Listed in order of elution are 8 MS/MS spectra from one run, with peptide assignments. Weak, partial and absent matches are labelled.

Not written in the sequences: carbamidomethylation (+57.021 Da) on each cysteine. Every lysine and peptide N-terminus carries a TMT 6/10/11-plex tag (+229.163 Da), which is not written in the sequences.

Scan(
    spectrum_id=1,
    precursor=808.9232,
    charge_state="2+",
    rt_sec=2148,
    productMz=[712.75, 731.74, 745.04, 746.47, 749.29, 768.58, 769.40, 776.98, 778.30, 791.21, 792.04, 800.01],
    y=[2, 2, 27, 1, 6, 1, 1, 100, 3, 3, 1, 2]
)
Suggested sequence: IM(+15.99)QSSQSM(+15.99)SK
Reliability: possible
Measured neutral mass: 1615.832 Da
Fragment annotation:
mz,ion
800.01,prec-H2O++

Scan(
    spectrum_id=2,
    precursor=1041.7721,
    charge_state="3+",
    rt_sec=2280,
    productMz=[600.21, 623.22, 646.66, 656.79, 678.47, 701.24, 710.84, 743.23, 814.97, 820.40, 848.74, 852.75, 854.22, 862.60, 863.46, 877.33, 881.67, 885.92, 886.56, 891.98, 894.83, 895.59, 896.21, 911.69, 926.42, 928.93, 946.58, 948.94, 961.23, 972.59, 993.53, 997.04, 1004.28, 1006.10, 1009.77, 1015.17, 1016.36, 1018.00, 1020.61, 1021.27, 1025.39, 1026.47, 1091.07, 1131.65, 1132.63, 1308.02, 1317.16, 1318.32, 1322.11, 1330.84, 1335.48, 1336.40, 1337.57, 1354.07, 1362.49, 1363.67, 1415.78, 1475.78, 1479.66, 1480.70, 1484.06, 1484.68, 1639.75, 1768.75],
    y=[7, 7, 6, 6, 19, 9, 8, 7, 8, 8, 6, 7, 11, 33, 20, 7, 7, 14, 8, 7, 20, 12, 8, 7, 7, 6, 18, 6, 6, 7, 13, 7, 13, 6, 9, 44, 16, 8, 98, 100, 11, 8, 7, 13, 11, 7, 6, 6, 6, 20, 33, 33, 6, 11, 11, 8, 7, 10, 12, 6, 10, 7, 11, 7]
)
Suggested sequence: TCPLNM(+15.99)QHQECGSPCTDTCSNPQR
Reliability: probable
Could also be: TCPLNMQH(+15.99)QECGSPCTDTCSNPQR, unlikely
Protein match: Mucin-5B (MUC5B, Q9HC84) | Measured neutral mass: 3122.294 Da
Fragment annotation, taking the likeliest candidate:
mz,ion
678.47,b9++
701.24,b4
820.40,y14++
862.60,y7
863.46,y7 M+1
885.92,b13-H2O++
894.83,b13++
948.94,y16++
1131.65,b17++
1317.16,y22++
1335.48,y11
1336.40,y11 M+1
1362.49,b21++
1479.66,y13
1480.70,y13 M+1
1484.68,b10
1639.75,y14
1768.75,y15

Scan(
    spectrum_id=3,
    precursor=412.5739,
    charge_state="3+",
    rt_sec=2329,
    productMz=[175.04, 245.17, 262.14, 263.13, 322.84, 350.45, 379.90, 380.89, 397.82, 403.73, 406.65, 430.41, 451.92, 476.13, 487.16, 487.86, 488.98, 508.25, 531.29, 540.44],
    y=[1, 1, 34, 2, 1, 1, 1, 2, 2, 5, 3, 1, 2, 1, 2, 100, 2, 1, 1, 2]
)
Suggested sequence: RFQVVDSR
Reliability: likely
Measured neutral mass: 1234.700 Da
Fragment annotation:
mz,ion
262.14,y2
406.65,prec-H2O+++
487.86,b6++

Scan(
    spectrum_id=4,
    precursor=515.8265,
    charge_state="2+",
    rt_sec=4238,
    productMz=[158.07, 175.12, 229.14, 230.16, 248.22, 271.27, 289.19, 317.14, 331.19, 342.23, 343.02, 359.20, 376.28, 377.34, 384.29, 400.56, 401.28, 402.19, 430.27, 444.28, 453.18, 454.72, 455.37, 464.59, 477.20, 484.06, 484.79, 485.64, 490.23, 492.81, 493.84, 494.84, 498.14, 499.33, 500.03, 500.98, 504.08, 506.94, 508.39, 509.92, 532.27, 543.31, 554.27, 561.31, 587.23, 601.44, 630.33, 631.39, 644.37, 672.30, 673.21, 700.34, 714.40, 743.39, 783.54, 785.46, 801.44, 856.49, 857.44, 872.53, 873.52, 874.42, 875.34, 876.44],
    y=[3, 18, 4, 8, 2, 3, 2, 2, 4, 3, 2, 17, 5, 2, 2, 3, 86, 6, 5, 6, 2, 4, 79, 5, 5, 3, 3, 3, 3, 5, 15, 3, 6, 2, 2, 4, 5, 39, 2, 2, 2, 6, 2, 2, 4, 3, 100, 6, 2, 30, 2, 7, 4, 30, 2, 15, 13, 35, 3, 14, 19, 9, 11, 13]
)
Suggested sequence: unknown
Measured neutral mass: 1029.638 Da

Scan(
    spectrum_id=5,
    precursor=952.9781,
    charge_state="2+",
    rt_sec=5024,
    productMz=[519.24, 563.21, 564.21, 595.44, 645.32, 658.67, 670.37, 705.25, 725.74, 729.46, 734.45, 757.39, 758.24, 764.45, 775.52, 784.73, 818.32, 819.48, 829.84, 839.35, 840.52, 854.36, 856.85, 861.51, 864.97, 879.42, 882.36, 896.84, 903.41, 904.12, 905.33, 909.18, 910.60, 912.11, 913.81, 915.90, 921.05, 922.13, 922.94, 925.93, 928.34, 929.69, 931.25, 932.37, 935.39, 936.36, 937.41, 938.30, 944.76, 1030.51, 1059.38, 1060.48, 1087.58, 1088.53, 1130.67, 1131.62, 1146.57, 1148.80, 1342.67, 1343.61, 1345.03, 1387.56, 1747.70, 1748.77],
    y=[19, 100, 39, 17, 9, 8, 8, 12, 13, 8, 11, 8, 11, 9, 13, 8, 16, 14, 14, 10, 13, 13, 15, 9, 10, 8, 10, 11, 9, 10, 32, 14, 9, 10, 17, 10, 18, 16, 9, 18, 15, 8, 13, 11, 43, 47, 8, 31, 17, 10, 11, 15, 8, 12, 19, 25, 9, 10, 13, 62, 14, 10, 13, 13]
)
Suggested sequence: CEWLIQAPDPYQR
Reliability: likely
Measured neutral mass: 1903.942 Da
Fragment annotation:
mz,ion
519.24,b2
563.21,y4
564.21,y4 M+1
705.25,b3
757.39,y6-H2O
758.24,y6-NH3 or y12++
775.52,y6
818.32,b4
903.41,a5
931.25,b5
1059.38,b6
1087.58,y9
1130.67,b7
1342.67,b9

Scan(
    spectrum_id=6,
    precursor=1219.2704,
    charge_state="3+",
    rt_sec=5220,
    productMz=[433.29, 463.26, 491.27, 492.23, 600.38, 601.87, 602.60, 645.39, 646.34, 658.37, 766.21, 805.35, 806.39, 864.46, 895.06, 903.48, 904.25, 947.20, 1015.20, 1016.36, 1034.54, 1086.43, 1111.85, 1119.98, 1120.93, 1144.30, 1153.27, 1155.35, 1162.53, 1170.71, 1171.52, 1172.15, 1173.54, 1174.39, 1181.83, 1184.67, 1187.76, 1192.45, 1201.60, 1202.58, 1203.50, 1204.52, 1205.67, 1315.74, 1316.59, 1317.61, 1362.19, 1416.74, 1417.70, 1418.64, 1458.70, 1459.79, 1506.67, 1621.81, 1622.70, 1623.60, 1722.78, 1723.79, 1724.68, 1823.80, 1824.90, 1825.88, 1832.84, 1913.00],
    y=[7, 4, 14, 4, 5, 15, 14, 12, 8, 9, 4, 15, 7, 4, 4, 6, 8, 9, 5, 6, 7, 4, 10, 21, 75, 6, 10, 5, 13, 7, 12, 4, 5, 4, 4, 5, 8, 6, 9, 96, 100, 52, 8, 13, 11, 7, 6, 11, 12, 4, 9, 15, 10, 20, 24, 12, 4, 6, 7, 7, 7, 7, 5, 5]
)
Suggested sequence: not identified
Measured neutral mass: 3654.789 Da

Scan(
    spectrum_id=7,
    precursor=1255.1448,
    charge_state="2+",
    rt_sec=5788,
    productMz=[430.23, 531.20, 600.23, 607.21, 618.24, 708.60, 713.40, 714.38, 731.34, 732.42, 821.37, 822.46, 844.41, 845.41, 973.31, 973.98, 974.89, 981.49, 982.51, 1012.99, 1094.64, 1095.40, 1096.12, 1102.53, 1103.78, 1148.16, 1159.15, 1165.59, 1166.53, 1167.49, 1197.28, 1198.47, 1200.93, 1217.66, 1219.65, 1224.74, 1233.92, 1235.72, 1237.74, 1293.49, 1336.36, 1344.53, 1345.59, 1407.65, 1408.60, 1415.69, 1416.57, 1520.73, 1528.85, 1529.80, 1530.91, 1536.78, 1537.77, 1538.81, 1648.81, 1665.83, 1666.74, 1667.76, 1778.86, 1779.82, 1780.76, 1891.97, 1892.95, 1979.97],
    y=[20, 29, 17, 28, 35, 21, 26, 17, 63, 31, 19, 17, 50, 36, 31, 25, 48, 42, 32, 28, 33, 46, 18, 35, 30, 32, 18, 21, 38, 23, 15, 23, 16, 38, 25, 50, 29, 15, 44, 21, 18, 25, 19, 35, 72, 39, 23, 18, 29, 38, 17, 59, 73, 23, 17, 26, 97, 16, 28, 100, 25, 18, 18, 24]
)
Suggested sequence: EATSILEENQALCTITSFPR
Reliability: confident
Protein match: Glutamate--cysteine ligase catalytic subunit (GCLC, P48506) | Measured neutral mass: 2508.275 Da
Fragment annotation:
mz,ion
430.23,b2
531.20,b3
600.23,b4-H2O
607.21,y5
618.24,b4
713.40,b5-H2O
731.34,b5
732.42,b5 M+1
821.37,y7
844.41,b6
981.49,y8
982.51,y8 M+1
1094.64,y9
1102.53,b8
1165.59,y10
1198.47,b9-H2O
1293.49,y11
1344.53,b10
1345.59,b10 M+1
1407.65,y12
1415.69,b11
1416.57,b11 M+1
1528.85,b12
1536.78,y13
1648.81,y14-NH3
1665.83,y14
1778.86,y15
1891.97,y16
1892.95,y16 M+1

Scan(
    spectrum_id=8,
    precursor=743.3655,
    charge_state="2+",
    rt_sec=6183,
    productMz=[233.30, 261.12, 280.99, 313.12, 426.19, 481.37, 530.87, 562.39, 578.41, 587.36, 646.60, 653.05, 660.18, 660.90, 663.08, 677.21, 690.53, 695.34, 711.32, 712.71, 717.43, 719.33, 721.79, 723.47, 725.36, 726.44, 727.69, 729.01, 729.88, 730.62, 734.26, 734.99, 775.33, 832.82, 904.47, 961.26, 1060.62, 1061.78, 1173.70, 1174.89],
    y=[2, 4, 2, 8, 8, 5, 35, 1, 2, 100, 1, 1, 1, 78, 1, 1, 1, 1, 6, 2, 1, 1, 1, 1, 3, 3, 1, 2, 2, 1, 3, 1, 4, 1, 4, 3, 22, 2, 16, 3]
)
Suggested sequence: no reliable match
Measured neutral mass: 1484.716 Da

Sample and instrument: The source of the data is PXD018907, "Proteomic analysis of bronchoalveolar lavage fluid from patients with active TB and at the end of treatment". Derived from Homo sapiens. Exploratory study of the host proteome in bronchoalveolar lavage fluid supernatant from tuberculosis patients, comparing active pretreatment TB cases with clinically cured patients at the end of standard 6-month therapy (one of whom later relapsed). All ten patient samples were multiplexed in a single TMT 10-plex set and fractionated into 10 fractions before LC-MS. Sample details: material: bronchoalveolar lavage fluid supernatant; mixed groups: active TB pretreatment and end of treatment in one TMT set; extract: albumin and IgG depleted, C18 StageTip fractionated peptides; fraction: fraction 4. Digestion protease: trypsin. Fragmentation by CID; spectra measured on Orbitrap Fusion Lumos. Fragment m/z values are accurate only to about 0.5.